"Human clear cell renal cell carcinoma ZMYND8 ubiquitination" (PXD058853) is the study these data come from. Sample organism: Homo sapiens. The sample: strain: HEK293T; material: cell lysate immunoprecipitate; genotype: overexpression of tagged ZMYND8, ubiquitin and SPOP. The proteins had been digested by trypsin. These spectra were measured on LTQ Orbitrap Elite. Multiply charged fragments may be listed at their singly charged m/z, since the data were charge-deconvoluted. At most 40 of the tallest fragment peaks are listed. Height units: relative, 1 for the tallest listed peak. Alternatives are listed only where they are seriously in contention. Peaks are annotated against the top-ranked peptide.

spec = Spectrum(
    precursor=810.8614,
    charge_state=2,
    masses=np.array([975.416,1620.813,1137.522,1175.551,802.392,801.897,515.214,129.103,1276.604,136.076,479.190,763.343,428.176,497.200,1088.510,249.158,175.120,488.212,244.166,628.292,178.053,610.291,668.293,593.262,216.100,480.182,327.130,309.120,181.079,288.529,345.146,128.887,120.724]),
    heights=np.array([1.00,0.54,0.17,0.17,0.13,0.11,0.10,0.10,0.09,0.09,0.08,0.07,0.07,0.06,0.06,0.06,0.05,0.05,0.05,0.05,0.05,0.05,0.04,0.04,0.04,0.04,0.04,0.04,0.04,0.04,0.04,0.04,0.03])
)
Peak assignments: 175.120 -> y1 +R, 763.343 -> y5, 975.416 -> y7 +PD, 488.212 -> y7++, 1088.510 -> y8 +I, 1175.551 -> y9 +S, 1276.604 -> y10 +T, 345.146 -> b3 +ESQ, 327.130 -> b3-H2O, 428.176 -> b4-H2O, 515.214 -> b5-H2O, 628.292 -> b6-H2O, 216.100 -> internal-SQ, 136.076 -> Imm-Y
Sequence: ESQTSIPDYFYDR
How sure: 99%
Theoretical neutral mass: 1619.7104 Da
Bonds covered: 6 of 12
Protein's organism: Homo sapiens
Order not shown by the fragments: E1-Q3, P7-D8, Y9-D12